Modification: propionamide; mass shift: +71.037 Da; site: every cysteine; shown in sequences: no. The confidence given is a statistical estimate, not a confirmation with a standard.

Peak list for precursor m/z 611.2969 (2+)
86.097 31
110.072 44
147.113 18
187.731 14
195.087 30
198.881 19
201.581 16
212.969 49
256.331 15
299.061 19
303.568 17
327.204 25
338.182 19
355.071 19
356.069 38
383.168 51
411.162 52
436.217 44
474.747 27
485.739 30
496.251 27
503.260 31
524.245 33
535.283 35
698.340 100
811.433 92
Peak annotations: 436.217: y4, 535.283: y5, 698.340: y6, 811.433: y7, 474.747: y8++, 503.260: y9++, 411.162: b4, 524.245: b5, 383.168: a4, 496.251: a5, 195.087: int GH, 86.097: imm(L/I), 110.072: imm(H)
Possible peptides:
1. SEGHLYVSSSR: 99%
Molecular formula: C51H80N16O19; Calculated mass: 1220.5786 Da; Mass error: +0.6 ppm; Explained intensity: 67%

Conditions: The biological material was derived from Bos taurus. The protein sample was treated with trypsin for digestion. MS/MS acquired on Q Exactive HF.